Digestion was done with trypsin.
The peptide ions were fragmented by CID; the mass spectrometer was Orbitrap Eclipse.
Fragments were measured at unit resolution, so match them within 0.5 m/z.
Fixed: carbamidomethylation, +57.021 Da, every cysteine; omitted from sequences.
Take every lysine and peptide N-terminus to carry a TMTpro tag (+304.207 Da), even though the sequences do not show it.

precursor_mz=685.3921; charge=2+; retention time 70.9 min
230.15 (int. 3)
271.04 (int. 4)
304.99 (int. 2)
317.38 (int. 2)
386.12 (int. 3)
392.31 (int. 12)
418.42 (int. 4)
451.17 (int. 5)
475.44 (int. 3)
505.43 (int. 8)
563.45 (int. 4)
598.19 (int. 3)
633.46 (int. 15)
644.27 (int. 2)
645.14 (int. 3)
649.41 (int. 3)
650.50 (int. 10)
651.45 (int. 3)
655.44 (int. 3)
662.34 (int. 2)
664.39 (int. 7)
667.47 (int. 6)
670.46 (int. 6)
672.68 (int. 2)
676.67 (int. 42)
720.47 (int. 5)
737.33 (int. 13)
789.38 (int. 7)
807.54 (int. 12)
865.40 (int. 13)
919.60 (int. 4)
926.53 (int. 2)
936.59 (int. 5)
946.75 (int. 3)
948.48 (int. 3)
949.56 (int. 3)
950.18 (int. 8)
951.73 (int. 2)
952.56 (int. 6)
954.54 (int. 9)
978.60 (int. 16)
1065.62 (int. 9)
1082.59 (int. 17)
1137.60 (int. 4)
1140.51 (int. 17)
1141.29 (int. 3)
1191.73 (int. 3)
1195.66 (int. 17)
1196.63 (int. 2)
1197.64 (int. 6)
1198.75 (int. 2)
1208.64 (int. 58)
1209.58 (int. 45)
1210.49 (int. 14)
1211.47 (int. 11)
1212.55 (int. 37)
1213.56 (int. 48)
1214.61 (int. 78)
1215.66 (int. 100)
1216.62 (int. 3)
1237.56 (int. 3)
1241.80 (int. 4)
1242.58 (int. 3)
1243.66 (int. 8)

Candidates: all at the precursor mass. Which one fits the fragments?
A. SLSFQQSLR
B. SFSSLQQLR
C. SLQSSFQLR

Choice C, SLQSSFQLR.

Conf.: 0.99
Fragment matches: 392.31 [b1] | 505.43 [b2] | 563.45 [y4] | 633.46 [b3] | 650.50 [y5] | 651.45 [y5 isotope] | 676.67 [precursor-18^2+] | 737.33 [y6] | 807.54 [b5] | 865.40 [y7] | 936.59 [b6-18] | 954.54 [b6] | 978.60 [y8] | 1065.62 [b7-17] | 1082.59 [b7] | 1195.66 [b8] | 1196.63 [b8 isotope]